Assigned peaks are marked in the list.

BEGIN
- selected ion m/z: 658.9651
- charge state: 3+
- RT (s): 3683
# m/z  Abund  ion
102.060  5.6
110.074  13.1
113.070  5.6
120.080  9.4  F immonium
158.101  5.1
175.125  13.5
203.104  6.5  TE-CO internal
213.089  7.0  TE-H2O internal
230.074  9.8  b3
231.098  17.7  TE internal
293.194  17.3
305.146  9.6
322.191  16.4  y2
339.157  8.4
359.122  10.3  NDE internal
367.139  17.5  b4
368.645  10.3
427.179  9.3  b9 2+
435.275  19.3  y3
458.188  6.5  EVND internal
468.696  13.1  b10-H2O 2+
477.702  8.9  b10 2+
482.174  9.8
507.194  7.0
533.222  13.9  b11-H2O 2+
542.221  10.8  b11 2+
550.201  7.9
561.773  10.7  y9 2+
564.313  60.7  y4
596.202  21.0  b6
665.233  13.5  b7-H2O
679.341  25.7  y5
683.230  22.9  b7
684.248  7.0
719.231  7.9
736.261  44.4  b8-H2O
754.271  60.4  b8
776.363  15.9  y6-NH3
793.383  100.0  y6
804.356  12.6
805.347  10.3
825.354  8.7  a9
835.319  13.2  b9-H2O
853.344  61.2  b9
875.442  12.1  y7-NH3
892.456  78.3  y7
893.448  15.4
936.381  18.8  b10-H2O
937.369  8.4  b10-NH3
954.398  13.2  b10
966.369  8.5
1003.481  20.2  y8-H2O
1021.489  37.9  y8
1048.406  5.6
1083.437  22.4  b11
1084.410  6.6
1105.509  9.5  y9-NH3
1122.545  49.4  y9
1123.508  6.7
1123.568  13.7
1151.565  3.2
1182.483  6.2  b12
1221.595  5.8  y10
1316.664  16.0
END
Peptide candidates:
#1 DGGHDNSAVTEVNDELFR	99%
Mods: none | Precursor error: +1.0 ppm

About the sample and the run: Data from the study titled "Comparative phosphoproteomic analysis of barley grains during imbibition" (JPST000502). Sample conditions: organism: Hordeum vulgare; strain: Golden Promise; material: embryo; extract: phosphopeptide enrichment (HAMMOC, titania). Protease: trypsin. Note that the instrument was TripleTOF 5600.